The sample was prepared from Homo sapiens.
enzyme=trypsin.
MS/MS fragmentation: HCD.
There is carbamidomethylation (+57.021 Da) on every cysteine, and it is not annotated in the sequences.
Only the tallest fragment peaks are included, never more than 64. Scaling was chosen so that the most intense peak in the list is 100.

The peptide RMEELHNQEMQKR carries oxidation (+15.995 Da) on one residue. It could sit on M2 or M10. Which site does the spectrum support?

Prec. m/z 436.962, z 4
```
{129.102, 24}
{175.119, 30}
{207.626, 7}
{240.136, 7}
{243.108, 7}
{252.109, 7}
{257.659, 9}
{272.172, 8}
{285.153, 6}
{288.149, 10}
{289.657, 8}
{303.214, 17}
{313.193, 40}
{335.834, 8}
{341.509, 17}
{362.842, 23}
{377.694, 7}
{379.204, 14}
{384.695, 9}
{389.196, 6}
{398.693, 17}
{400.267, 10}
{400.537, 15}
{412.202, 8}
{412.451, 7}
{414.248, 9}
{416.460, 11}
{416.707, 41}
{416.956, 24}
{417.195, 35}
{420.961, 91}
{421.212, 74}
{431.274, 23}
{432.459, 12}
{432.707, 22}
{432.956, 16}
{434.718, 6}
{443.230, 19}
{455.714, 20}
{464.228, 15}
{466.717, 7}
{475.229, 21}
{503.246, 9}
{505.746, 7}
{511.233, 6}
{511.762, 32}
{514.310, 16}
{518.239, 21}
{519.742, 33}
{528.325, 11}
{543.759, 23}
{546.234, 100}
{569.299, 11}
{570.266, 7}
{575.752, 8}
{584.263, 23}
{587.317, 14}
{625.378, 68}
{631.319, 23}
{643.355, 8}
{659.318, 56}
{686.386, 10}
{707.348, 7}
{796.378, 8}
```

Evidence: b3 at 417.195, b4 at 546.234 and b5 at 659.318. Fits M10. Does not fit M2. The site is M10: RMEELHNQEM(ox)QKR.

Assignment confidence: very strong
Peak assignments: {"546.234": "b4", "420.961": "p-CH4SO^4", "421.212": "p-CH4SO^4+i", "659.318": "b5", "417.195": "b3", "519.742": "b8^2", "511.762": "y8-CH4SO^2", "175.119": "y1", "362.842": "y8^3", "543.759": "y8^2", "631.319": "a5", "431.274": "y3", "584.263": "b9^2", "432.707": "p-NH3^4", "518.239": "a4", "475.229": "y7^2", "455.714": "b7^2", "443.230": "y7-CH4SO^2", "303.214": "y2", "398.693": "b6^2", "432.956": "p-NH3^4+i", "514.310": "y4-CH4SO", "400.537": "y9^3", "432.459": "p-H2O^4", "288.149": "b2", "257.659": "y4-CH4SO^2", "414.248": "y3-NH3", "643.355": "y5-CH4SO", "796.378": "b6", "289.657": "y4^2", "575.752": "b9-NH3^2", "207.626": "y3-NH3^2", "252.109": "int HN", "707.348": "y5", "243.108": "int NQ", "466.717": "y7-NH3^2", "389.196": "a3", "511.233": "b8-NH3^2"}
Likely also present: KQQTTVPQKPR [z=3] - y2 272.172, y3 400.267, y4 528.325, b5 587.317, y5 625.378, b6 686.386